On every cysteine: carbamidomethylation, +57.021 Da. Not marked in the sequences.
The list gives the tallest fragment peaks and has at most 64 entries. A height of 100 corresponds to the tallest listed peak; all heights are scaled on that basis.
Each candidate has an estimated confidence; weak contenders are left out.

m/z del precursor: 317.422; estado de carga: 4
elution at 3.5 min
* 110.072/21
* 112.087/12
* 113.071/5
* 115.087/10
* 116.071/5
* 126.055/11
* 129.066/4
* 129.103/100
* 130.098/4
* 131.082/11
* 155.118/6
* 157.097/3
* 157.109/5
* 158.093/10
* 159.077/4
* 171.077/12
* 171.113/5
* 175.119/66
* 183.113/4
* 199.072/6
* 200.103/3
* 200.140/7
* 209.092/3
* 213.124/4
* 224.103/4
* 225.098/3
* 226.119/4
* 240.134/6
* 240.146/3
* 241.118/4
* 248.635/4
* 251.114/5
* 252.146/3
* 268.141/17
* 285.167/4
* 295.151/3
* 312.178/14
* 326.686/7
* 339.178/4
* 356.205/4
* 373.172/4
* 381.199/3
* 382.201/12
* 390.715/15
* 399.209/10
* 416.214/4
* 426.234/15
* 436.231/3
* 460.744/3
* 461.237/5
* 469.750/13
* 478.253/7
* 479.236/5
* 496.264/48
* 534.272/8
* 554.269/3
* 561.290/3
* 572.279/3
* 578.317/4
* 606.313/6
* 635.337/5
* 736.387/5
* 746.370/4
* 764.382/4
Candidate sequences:
  AKESAQRPSHR (98%)
Modifications: none
Formula: C51H87N21O17
Share of listed intensity explained: 56%
Bonds covered: 9 of 10
Species: Mus musculus
Neutral mass: 1265.659 Da
Stretches of unproven order: A1-K2
Assigned peaks: 175.12 = y1, 312.18 = y2, 399.21 = y3, 496.26 = y4, 248.64 = y4^2+, 326.69 = y5^2+, 390.72 = y6^2+, 426.23 = y7^2+, 469.75 = y8^2+, 534.27 = y9^2+, 200.14 = b2, 416.21 = b4, 478.25 = b9^2+, 157.11 = y1-18, 158.09 = y1-17, 295.15 = y2-17, 381.20 = y3-18, 479.24 = y4-17, 635.34 = y5-17, 382.20 = y6-17^2+, 460.74 = y8-18^2+, 461.24 = y8-17^2+, 183.11 = b2-17, 131.08 = int SA-28, 159.08 = int SA, 200.10 = int AQ, 225.10 = int SH, 285.17 = int QR, 356.21 = int AQR, 110.07 = immonium H, 112.09 = immonium R-17

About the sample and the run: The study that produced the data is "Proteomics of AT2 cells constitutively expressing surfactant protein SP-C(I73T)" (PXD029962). Sample organism: Mus musculus. The sample: strain: C57BL/6J; material: isolated lung alveolar type 2 cells; genotype: Sftpc I73T knock-in with Emc3 deletion in AT2 cells (I73T/CreERT;Emc3 flox/flox). Cleaved with trypsin. Precursors were fragmented using HCD; instrument: Q Exactive HF.